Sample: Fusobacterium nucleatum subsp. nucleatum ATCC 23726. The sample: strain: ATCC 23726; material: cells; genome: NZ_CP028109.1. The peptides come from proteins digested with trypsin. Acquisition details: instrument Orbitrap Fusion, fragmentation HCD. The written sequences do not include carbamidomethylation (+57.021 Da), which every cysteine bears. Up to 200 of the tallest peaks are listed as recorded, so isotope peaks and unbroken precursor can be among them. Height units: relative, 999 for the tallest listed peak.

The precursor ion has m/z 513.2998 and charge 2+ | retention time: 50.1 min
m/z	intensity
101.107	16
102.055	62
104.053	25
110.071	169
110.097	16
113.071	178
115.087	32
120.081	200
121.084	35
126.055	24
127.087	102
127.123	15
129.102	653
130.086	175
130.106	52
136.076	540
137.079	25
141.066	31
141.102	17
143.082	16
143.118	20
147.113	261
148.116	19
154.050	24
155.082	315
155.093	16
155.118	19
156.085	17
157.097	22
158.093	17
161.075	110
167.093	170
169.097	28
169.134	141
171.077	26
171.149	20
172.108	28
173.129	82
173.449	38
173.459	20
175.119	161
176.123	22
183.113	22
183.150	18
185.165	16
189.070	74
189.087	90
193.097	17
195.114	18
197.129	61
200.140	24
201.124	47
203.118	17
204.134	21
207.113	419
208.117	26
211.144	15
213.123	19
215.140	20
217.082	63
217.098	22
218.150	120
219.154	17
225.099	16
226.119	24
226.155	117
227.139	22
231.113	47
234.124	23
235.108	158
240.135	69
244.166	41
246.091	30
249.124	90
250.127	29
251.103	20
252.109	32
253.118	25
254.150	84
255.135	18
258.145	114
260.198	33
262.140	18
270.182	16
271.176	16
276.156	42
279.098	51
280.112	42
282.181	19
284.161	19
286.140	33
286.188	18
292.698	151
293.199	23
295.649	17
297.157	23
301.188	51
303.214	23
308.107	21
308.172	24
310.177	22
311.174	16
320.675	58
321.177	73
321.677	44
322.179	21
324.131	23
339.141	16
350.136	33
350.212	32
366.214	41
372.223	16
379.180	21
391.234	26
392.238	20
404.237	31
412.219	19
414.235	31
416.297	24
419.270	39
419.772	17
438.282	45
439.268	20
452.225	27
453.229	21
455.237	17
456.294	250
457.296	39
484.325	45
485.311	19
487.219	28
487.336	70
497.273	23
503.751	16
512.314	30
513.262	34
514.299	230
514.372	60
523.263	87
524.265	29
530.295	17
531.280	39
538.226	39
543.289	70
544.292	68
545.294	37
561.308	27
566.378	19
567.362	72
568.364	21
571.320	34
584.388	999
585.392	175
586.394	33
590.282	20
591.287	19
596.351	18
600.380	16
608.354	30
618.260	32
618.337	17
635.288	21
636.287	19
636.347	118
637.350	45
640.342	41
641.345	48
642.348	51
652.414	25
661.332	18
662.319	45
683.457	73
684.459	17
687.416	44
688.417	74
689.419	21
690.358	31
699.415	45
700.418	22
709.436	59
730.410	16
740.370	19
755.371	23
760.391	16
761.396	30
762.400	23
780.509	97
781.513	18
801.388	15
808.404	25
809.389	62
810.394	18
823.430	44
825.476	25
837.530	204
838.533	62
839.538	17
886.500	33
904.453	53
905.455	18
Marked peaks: 101.107 imm. K | 104.053 imm. M | 129.102 y1-H2O | 130.086 y1-NH3 | 130.106 y1-H2O iso1 | 147.113 y1 | 148.116 y1 iso1 | 161.075 a2 | 189.070 b2 | 246.091 b3 | 254.150 internal-GPV | 282.181 internal-PAI | 286.188 y2-NH3 | 292.698 y5++ | 293.199 y5++ iso1 | 303.214 y2 | 416.297 y3 | 419.270 y8++ | 419.772 y8++ iso1 | 438.282 internal-PAIR | 487.336 y4 | 567.362 y5-NH3 | 568.364 y5-NH3 iso1 | 584.388 y5 | 585.392 y5 iso1 | 586.394 y5 iso2 | 683.457 y6 | 684.459 y6 iso1 | 780.509 y7 | 781.513 y7 iso1 | 837.530 y8 | 838.533 y8 iso1 | 839.538 y8 iso2
Match: GMGPVPAIRK
Probability: 99%
Other candidates: none
Chemical formula: C45H80N14O11S
Theoretical neutral mass: 1024.5852 Da
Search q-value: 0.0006
Protein's organism: Fusobacterium nucleatum
Precursor neutral mass: 1024.585 Da
Peptide ends: one end was not made by the enzyme
Order not fixed by the main ion series: G1-M2